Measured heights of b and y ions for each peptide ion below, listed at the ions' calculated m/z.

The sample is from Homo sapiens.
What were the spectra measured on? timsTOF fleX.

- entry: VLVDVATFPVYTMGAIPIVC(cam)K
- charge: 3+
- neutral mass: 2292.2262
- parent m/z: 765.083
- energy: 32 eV
- productMz:307.143 | intensity:53 | ann:y2
- productMz:406.212 | intensity:45 | ann:y3
- productMz:427.255 | intensity:48 | ann:b4
- productMz:526.324 | intensity:45 | ann:b5
- productMz:616.349 | intensity:100 | ann:y5
- productMz:626.825 | intensity:64 | ann:y11^2
- productMz:676.359 | intensity:52 | ann:y12^2
- productMz:724.886 | intensity:52 | ann:y13^2
- productMz:729.433 | intensity:26 | ann:y6
- productMz:798.420 | intensity:67 | ann:y14^2
- productMz:800.470 | intensity:60 | ann:y7
- productMz:857.491 | intensity:22 | ann:y8
- productMz:988.532 | intensity:50 | ann:y9
- productMz:1089.579 | intensity:23 | ann:y10

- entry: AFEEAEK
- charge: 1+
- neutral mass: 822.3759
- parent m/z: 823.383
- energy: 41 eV
- productMz:276.155 | intensity:40 | ann:y2
- productMz:347.193 | intensity:100 | ann:y3
- productMz:348.155 | intensity:36 | ann:b3
- productMz:476.235 | intensity:54 | ann:y4
- productMz:477.198 | intensity:44 | ann:b4
- productMz:548.235 | intensity:78 | ann:b5
- productMz:605.278 | intensity:36 | ann:y5
- productMz:677.278 | intensity:35 | ann:b6
- productMz:752.346 | intensity:42 | ann:y6

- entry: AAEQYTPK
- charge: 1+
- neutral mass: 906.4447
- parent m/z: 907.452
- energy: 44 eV
- productMz:400.183 | intensity:73 | ann:b4
- productMz:508.277 | intensity:94 | ann:y4
- productMz:563.246 | intensity:98 | ann:b5
- productMz:636.335 | intensity:79 | ann:y5
- productMz:664.294 | intensity:100 | ann:b6
- productMz:836.415 | intensity:91 | ann:y7

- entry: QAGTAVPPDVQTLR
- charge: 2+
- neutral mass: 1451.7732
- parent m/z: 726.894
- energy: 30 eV
- productMz:429.209 | intensity:72 | ann:b5
- productMz:528.278 | intensity:72 | ann:b6
- productMz:925.510 | intensity:94 | ann:y8
- productMz:1024.579 | intensity:56 | ann:y9
- productMz:1095.616 | intensity:56 | ann:y10
- productMz:1196.663 | intensity:71 | ann:y11
- productMz:1253.685 | intensity:100 | ann:y12

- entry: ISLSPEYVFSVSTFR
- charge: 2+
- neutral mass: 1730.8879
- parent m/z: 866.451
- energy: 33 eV
- productMz:314.207 | intensity:26 | ann:b3
- productMz:322.187 | intensity:26 | ann:y2
- productMz:401.239 | intensity:100 | ann:b4
- productMz:423.235 | intensity:32 | ann:y3
- productMz:498.292 | intensity:35 | ann:b5
- productMz:510.267 | intensity:70 | ann:y4
- productMz:609.336 | intensity:25 | ann:y5
- productMz:627.335 | intensity:54 | ann:b6
- productMz:696.367 | intensity:26 | ann:y6
- productMz:790.398 | intensity:31 | ann:b7
- productMz:843.436 | intensity:28 | ann:y7
- productMz:889.467 | intensity:61 | ann:b8
- productMz:942.504 | intensity:16 | ann:y8
- productMz:1036.535 | intensity:26 | ann:b9
- productMz:1105.568 | intensity:16 | ann:y9
- productMz:1123.567 | intensity:7 | ann:b10
- productMz:1222.635 | intensity:7 | ann:b11
- productMz:1234.610 | intensity:32 | ann:y10
- productMz:1309.667 | intensity:15 | ann:b12
- productMz:1331.663 | intensity:48 | ann:y11
- productMz:1410.715 | intensity:8 | ann:b13
- productMz:1418.695 | intensity:13 | ann:y12
- productMz:1531.779 | intensity:21 | ann:y13

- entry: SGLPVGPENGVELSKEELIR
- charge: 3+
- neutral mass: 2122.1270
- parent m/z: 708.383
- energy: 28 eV
- productMz:355.198 | intensity:22 | ann:b4
- productMz:401.287 | intensity:36 | ann:y3
- productMz:454.266 | intensity:29 | ann:b5
- productMz:494.295 | intensity:24 | ann:y8^2
- productMz:511.287 | intensity:20 | ann:b6
- productMz:659.372 | intensity:25 | ann:y5
- productMz:693.883 | intensity:50 | ann:y12^2
- productMz:758.404 | intensity:45 | ann:y13^2
- productMz:806.931 | intensity:46 | ann:y14^2
- productMz:835.441 | intensity:100 | ann:y15^2
- productMz:874.499 | intensity:25 | ann:y7
- productMz:884.976 | intensity:30 | ann:y16^2
- productMz:933.502 | intensity:73 | ann:y17^2
- productMz:990.044 | intensity:23 | ann:y18^2
- productMz:1116.626 | intensity:19 | ann:y9
- productMz:1215.694 | intensity:31 | ann:y10

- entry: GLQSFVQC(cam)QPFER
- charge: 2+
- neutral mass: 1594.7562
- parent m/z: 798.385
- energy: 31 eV
- productMz:299.171 | intensity:30 | ann:b3
- productMz:304.162 | intensity:17 | ann:y2
- productMz:386.203 | intensity:100 | ann:b4
- productMz:451.230 | intensity:47 | ann:y3
- productMz:533.272 | intensity:37 | ann:b5
- productMz:548.283 | intensity:75 | ann:y4
- productMz:632.340 | intensity:59 | ann:b6
- productMz:676.341 | intensity:53 | ann:y5
- productMz:760.399 | intensity:50 | ann:b7
- productMz:836.372 | intensity:54 | ann:y6
- productMz:920.429 | intensity:53 | ann:b8
- productMz:964.431 | intensity:52 | ann:y7
- productMz:1048.488 | intensity:30 | ann:b9
- productMz:1063.499 | intensity:34 | ann:y8
- productMz:1210.567 | intensity:45 | ann:y9
- productMz:1297.599 | intensity:13 | ann:y10

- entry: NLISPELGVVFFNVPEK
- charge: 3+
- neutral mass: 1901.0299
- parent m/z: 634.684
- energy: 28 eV
- productMz:276.155 | intensity:68 | ann:y2
- productMz:341.218 | intensity:63 | ann:b3
- productMz:373.208 | intensity:34 | ann:y3
- productMz:428.250 | intensity:30 | ann:b4
- productMz:440.732 | intensity:52 | ann:y7^2
- productMz:472.277 | intensity:51 | ann:y4
- productMz:490.266 | intensity:33 | ann:y8^2
- productMz:586.320 | intensity:50 | ann:y5
- productMz:654.346 | intensity:35 | ann:b6
- productMz:733.388 | intensity:84 | ann:y6
- productMz:737.901 | intensity:100 | ann:y13^2
- productMz:824.451 | intensity:96 | ann:b8
- productMz:880.456 | intensity:88 | ann:y7
- productMz:923.520 | intensity:15 | ann:b9
- productMz:979.525 | intensity:52 | ann:y8
- productMz:1078.593 | intensity:48 | ann:y9
- productMz:1169.656 | intensity:34 | ann:b11
- productMz:1248.699 | intensity:45 | ann:y11
- productMz:1316.725 | intensity:23 | ann:b12

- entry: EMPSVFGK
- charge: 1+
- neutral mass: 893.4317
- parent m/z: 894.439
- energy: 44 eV
- productMz:261.090 | intensity:49 | ann:b2
- productMz:351.203 | intensity:40 | ann:y3
- productMz:358.143 | intensity:55 | ann:b3
- productMz:445.175 | intensity:43 | ann:b4
- productMz:450.271 | intensity:58 | ann:y4
- productMz:544.244 | intensity:100 | ann:b5
- productMz:634.356 | intensity:53 | ann:y6
- productMz:691.312 | intensity:35 | ann:b6
- productMz:765.396 | intensity:36 | ann:y7